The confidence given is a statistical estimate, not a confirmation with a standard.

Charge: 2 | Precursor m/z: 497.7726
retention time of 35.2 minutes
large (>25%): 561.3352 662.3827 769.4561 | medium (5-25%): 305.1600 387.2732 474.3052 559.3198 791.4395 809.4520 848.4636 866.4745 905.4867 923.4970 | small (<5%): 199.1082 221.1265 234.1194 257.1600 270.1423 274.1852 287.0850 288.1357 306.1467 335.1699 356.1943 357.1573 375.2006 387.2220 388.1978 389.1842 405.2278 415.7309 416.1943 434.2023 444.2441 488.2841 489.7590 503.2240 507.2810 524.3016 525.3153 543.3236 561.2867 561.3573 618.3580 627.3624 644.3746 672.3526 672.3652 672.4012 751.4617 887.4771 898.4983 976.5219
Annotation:
* 257.16 = y2-NH3
* 274.19 = y2
* 288.14 = GFT-H2O internal
* 306.15 = GFT internal
* 387.22 = SSIV internal
* 387.27 = y3
* 405.23 = y7²⁺
* 416.19 = b5-H2O
* 434.20 = b5
* 474.31 = y4
* 503.22 = b6-H2O
* 543.32 = y5-H2O
* 561.34 = y5
* 644.37 = y6-H2O
* 662.38 = y6
* 791.44 = y7-H2O
* 809.45 = y7
* 848.46 = y8-H2O
* 866.47 = y8
* 905.49 = y9-H2O
* 923.50 = y9
Plausible peptides:
  AGGFTSSIVR	high
Formula: C43H71N13O14
Theoretical neutral mass: 993.5243 Da
Mass error: +6.3 ppm
Bond coverage: 8 of 9
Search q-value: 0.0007
Protein match: ATP synthase gamma chain (atpG, B8H5I1)
Protein positions: 90-99
Taxon: Caulobacter vibrioides
Precursor neutral mass: 993.531 Da

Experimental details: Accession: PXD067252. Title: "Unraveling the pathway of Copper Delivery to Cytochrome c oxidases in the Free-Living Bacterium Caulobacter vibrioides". Species: Caulobacter vibrioides NA1000. Recorded for this sample: strain: NA1000; material: whole cells. Digestion of the proteins employed trypsin. The spectra were recorded on timsTOF Pro.